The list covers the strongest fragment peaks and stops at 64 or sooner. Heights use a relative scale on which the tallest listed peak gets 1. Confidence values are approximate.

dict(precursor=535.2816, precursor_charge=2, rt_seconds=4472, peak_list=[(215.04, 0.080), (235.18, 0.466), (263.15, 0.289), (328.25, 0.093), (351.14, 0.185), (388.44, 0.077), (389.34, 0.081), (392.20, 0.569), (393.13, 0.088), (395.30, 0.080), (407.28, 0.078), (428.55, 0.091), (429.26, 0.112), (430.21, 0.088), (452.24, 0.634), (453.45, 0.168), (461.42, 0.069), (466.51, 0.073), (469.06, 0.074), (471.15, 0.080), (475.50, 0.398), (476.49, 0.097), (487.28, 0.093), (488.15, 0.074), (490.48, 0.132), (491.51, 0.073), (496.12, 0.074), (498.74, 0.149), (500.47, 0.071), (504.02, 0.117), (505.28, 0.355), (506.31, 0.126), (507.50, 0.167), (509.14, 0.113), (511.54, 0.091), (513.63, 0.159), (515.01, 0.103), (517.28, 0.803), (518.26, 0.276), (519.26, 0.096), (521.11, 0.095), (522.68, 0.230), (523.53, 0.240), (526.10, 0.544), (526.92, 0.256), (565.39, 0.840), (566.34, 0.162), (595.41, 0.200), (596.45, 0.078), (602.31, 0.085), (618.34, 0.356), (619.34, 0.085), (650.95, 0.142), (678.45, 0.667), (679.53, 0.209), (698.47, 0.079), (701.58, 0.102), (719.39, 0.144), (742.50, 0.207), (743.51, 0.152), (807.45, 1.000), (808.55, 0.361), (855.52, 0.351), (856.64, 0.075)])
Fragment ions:
  235.18 a2
  263.15 b2
  351.14 y3
  392.20 b3
  393.13 b3 13C
  395.30 y7-H2O 2+
  452.24 y4
  487.28 b4-H2O
  505.28 b4
  506.31 b4 13C
  526.10 p-H2O 2+
  565.39 y5
  566.34 y5 13C
  618.34 b5
  619.34 b5 13C
  678.45 y6
  679.53 y6 13C
  719.39 b6
  807.45 y7
  808.55 y7 13C
Top candidate: DFEILTFGK [0.99]
Modified residues: none | Calculated mass: 1068.5492 Da | Explained intensity: 53% | Bond coverage: 5 of 8 | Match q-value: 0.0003 | Order taken from the database: D1-F2, F7-K9

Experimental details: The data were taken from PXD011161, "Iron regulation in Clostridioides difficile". The sample was taken from Clostridioides difficile 050-P50-2011. The study examines how Clostridioides difficile adapts to iron limitation and what role the ferric uptake regulator Fur plays, using transcriptomics, proteomics and metabolomics. Wild type and a fur mutant were grown in minimal medium with low (0.2 µM) or high (15 µM) iron and harvested in exponential phase. Cells lysed by sonication in urea/thiourea/CHAPS buffer, acetone precipitation, SDS-PAGE with lanes cut into 10 slices, in-gel trypsin digestion; nanoLC (self-packed C18, 80 min acetic acid/acetonitrile gradient) on an Orbitrap Elite. Proteolytic enzyme: trypsin. MS instrument: LTQ Orbitrap Elite | fragmentation: CID. MS2 resolution: low (0.5 m/z tolerance).